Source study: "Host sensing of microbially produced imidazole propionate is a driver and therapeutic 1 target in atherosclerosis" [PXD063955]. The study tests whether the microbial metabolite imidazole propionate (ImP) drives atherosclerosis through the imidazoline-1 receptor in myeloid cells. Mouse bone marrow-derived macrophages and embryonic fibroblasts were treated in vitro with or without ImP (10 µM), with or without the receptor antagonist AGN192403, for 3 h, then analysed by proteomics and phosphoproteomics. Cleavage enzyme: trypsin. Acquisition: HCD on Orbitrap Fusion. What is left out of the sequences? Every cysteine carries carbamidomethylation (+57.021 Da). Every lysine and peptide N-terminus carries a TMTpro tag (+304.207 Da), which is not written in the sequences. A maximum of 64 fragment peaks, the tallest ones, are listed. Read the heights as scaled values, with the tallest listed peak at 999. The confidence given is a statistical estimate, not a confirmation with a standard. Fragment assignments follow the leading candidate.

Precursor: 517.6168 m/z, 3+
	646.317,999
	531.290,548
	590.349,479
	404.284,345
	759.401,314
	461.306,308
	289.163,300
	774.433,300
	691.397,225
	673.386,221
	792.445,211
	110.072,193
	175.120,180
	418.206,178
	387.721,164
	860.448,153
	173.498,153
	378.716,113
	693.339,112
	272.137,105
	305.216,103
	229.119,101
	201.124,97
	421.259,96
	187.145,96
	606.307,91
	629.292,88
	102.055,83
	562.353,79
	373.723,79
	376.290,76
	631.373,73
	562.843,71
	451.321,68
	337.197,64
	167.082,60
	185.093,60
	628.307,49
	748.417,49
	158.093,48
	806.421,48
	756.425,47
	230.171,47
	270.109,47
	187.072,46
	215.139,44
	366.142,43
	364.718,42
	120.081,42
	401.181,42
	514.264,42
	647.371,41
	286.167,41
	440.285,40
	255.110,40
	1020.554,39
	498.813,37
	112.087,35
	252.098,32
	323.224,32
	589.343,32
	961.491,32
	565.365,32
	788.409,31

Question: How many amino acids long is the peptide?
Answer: 11 residues long.

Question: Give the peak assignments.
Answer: 175.120 y1 +R, 289.163 y2 +N, 418.206 y3 +E, 531.290 y4 +L, 646.317 y5 +D, 759.401 y6 +I, 860.448 y7 +T, 961.491 y8 +T, 404.284 b1 +V, 461.306 b2 +G, 590.349 b3 +E, 691.397 b4 +T, 792.445 b5 +T, 1020.554 b7 +ID, 158.093 y1-NH3, 272.137 y2-NH3, 401.181 y3-NH3, 514.264 y4-NH3, 628.307 y5-H2O, 629.292 y5-NH3, 673.386 b4-H2O, 774.433 b5-H2O, 376.290 a1, 562.353 a3, 187.072 internal GE, 187.145 internal TI-CO, 201.124 internal ID-CO, 215.139 internal TI, 229.119 internal ID, 102.055 E immonium, 112.087 R-NH3 immonium, 305.216 cleaved tag

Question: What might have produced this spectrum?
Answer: {"VGETTIDLENR": "very strong, 99%"}

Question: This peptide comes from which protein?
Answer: Myoferlin (Myof, Q69ZN7), residues 1621 to 1631.

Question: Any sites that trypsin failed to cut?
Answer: The peptide contains none.

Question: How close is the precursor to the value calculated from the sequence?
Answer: Against the calculated m/z of 517.6164, the error is +0.9 ppm.

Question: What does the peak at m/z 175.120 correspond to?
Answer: The peak at m/z 175.120 is assigned to y1, which represents the last residue (R), charge 1+.